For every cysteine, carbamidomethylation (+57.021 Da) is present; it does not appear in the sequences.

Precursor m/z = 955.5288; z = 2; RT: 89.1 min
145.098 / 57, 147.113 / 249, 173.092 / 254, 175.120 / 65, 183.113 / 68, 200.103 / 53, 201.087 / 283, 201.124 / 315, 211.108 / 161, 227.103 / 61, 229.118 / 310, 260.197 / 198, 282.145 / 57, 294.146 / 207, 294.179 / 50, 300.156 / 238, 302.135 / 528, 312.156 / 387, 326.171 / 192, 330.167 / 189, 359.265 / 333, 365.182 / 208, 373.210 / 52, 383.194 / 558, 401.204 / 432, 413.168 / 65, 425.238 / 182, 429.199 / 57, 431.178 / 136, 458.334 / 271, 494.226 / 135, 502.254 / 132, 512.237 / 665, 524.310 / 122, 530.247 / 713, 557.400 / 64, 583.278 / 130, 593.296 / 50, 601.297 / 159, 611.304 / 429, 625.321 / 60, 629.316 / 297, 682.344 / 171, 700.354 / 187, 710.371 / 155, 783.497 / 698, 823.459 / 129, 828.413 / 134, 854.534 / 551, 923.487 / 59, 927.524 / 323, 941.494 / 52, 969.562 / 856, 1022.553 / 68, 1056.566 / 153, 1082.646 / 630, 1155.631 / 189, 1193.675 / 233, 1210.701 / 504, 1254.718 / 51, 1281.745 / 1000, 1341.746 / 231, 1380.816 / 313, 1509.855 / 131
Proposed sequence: EVTAEVAQLDAPEVVVIK
Est. probability: 99%
Modified residues: none; Share of listed intensity explained: 84%; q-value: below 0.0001; Source protein: SRPBCC family protein (Pden_1810, A1B313); Position in protein: 64-81; Protein's organism: Paracoccus denitrificans; Order taken from the database: E1-V2, P12-E13
Assignments: 1281.745 [y12+], 969.562 [y9+], 530.247 [b5+], 783.497 [y7+], 512.237 [b5-H2O+], 1082.646 [y10+], 383.194 [b4-H2O+], 854.534 [y8+], 302.135 [internal TAE], 1210.701 [y11+], 401.204 [b4+], 611.304 [b6-H2O+], 312.156 [b3-H2O+], 359.265 [y3+], 201.124 [a2+], 1380.816 [y13+], 229.118 [b2+], 629.316 [b6+], 201.087 [internal AE], 458.334 [y4+], 173.092 [internal TA], 147.113 [y1+], 300.156 [internal AEV], 1193.675 [y11-NH3+], 260.197 [y2+], 326.171 [internal PEV], 330.167 [b3+], 700.354 [b7+], 425.238 [internal PEVV], 682.344 [b7-H2O+], 211.108 [b2-H2O+], 828.413 [b8+], 502.254 [a5+], 1509.855 [y14+], 524.310 [internal PEVVV], 413.168 [internal DAPE], 557.400 [y5+], 227.103 [internal PE], 923.487 [b9-H2O+], 282.145 [internal AEV-H2O], 145.098 [internal TA-CO], 200.103 [internal AQ], 941.494 [b9+], 373.210 [a4+]
Probably mixed in: GLGNDLSVVEPQTEALIR (2+), giving 175.120 [y1+], 927.524 [y8+], 1056.566 [y9+], 1155.631 [y10+], 1341.746 [y12+]

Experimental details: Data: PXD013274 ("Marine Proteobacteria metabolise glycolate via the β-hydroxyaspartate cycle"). Taxonomy: Paracoccus denitrificans PD1222. The sample: strain: PD1222; material: cells; time: mid-exponential phase; extract: SDS lysate, tryptic peptides (SP3). Proteins were digested with trypsin. Measured on Q Exactive.